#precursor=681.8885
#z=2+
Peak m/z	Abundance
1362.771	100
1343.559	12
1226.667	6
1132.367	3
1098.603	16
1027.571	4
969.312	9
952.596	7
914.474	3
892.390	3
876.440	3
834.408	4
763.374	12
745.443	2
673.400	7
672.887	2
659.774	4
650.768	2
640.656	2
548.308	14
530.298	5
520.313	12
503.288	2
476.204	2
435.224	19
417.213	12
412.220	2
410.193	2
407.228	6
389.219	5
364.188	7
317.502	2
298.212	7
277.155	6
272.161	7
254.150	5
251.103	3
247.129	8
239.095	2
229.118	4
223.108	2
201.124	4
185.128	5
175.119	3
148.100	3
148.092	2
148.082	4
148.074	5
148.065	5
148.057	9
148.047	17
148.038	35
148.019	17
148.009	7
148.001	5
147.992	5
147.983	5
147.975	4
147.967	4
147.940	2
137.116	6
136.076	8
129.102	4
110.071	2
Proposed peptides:
* K(+8)QALESILASER(+10), probability 0.70
Neutral mass: 1361.762 Da
Assignments: 185.128: y1 | 672.887: precursor-H2O++ | 1027.571: y9 | 1098.603: y10 | 1226.667: y11 | 1362.771: precursor

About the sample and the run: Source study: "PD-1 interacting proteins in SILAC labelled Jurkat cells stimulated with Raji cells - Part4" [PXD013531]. This sample is of Homo sapiens origin. The protease used was trypsin. Acquisition was done on Orbitrap Fusion Lumos. Processing: isotope clusters collapsed and converted to charge 1; other peaks left as measured.